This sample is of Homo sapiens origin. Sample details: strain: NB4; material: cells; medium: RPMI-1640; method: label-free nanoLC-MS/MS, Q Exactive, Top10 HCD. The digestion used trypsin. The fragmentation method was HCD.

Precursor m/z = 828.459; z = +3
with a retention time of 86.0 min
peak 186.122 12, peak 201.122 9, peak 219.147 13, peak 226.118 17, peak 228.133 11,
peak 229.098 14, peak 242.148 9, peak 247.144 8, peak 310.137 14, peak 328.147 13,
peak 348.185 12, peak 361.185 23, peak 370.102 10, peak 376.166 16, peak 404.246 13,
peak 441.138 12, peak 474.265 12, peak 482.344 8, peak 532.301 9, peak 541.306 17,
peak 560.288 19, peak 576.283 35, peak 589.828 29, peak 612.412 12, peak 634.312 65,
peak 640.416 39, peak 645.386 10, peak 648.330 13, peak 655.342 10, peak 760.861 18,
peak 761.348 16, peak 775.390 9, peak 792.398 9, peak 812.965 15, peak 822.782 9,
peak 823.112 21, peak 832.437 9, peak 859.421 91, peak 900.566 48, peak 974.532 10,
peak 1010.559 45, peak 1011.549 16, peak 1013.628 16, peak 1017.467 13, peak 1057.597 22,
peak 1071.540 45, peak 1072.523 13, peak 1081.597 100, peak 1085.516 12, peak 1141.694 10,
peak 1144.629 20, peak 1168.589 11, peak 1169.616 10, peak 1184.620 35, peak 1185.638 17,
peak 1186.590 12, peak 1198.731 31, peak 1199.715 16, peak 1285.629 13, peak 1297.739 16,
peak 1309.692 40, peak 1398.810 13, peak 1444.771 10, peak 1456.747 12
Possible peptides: {"RFC(cam)GLPQPETVGQLGTVLRNLK": 0.90}
Calculated monoisotopic mass: 2482.3478 Da; Source protein: Myeloperoxidase (MPO, P05164)
Fragment matches: 900.566: y8+, 1013.628: y9+, 1141.694: y10+, 1198.731: y11+, 812.965: y15++, 634.312: b5+, 859.421: b7+, 1085.516: b9+, 1186.590: b10+, 1285.629: b11+, 792.398: b14++, 1081.597: y20-H2O++, 822.782: prec-NH3+++, 310.137: PET-H2O internal, 328.147: PET internal, 823.112: prec-NH3+++ 13C